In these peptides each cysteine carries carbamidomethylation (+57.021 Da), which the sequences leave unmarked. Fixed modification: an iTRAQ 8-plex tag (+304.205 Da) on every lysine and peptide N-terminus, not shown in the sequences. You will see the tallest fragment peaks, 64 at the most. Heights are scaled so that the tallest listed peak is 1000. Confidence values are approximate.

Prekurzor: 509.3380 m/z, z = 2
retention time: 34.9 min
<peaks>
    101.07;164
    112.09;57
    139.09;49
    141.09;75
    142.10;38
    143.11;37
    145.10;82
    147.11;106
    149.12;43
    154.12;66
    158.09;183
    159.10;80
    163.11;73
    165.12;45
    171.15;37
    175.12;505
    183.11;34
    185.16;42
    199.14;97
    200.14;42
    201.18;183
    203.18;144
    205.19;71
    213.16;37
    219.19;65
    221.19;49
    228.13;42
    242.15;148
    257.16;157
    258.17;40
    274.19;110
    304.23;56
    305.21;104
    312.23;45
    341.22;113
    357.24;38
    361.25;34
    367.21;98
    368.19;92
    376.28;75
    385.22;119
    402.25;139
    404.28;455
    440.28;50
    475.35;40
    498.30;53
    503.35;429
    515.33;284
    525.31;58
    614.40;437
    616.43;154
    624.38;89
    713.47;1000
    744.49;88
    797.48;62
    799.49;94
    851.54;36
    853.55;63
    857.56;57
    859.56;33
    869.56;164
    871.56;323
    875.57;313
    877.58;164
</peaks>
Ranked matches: {"VVLAGVR": "45%", "VVLAVGR": "25%", "something else": "30%"}
Neutral mass: 1016.661 Da
Fragment matches (top candidate):
175.12,y1
404.28,b1
614.40,y6
503.35,b2
515.33,y5
158.09,y1-17
257.16,y2-17
616.43,b3
242.15,int(LAG)
402.25,y4
385.22,y4-17
341.22,int(VLAG)
274.19,y2
744.49,b5
376.28,a1
112.09,R-17 immonium
498.30,y5-17
228.13,int(AGV)
475.35,a2
258.17,y5^2

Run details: Taxonomy: Capra hircus. The study compares ovarian protein abundance between prepubertal and pubertal goats of an indigenous breed to find proteins linked to puberty onset. Left ovaries from three prepubertal and three pubertal goats were labelled with iTRAQ, pooled and analysed together by LC-MS/MS. Sample conditions: strain: Anhui white goat; material: ovary; itraq mix: prepubertal and pubertal ovaries. Proteolysis: trypsin. Instrument for these spectra: Q Exactive HF.